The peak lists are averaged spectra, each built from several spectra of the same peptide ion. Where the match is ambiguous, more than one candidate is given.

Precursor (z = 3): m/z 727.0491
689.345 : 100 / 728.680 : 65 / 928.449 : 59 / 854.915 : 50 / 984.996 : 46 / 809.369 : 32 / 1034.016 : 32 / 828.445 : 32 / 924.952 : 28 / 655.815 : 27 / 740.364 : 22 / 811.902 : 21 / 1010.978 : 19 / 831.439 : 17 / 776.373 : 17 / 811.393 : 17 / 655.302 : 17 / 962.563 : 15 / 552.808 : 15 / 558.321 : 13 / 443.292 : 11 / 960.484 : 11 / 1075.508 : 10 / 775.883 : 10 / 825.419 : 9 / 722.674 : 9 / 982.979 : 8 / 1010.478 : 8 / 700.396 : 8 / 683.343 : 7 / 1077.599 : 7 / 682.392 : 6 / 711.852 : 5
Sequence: IPLFSAAGLPHN(+0.98)EIAAQIC(+57.02)R
Confidence in the match: secure
Mods: deamidation on N12 and carbamidomethylation on C19; Calculated mass: 2178.1256 Da; Intensity explained: 56%
Labelled peaks:
831.439  y7
960.484  y8
1075.508  y9
711.852  y12^2
740.364  y13^2
775.883  y14^2
811.393  y15^2
854.915  y16^2
928.449  y17^2
984.996  y18^2
689.345  y19^3
558.321  b5
700.396  b7
552.808  b11^2
776.373  y14^2 iso1
811.902  y15^2 iso1

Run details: Species of origin: Zea mays. Method used for fragmentation: CID.